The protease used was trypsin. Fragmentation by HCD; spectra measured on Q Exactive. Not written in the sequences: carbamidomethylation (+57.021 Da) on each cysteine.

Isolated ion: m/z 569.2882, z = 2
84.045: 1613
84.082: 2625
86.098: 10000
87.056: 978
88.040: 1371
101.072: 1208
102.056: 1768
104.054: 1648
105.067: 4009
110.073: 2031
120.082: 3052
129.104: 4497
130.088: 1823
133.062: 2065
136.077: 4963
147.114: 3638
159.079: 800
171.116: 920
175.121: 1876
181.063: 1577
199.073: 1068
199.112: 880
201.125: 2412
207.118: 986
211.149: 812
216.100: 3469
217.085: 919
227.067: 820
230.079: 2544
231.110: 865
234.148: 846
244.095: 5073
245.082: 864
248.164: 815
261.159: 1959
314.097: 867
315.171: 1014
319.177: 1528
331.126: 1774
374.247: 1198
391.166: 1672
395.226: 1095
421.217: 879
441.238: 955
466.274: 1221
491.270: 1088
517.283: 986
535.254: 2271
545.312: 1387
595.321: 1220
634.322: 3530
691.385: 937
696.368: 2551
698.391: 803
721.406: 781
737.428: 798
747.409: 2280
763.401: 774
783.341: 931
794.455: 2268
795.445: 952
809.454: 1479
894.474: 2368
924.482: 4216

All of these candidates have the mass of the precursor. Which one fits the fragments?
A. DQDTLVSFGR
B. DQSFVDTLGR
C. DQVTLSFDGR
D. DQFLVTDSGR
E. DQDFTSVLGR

Option D: DQFLVTDSGR.

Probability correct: 0.99
Assigned peaks:
* 86.098 = imm(L/I)
* 244.095 = b2
* 634.322 = y6
* 216.100 = a2
* 120.082 = imm(F)
* 894.474 = y8
* 747.409 = y7
* 535.254 = y5
* 175.121 = y1
* 391.166 = b3
* 84.045 = imm(Q-NH3)
* 319.177 = y3
* 88.040 = a1
* 101.072 = imm(Q)
* 227.067 = b2-NH3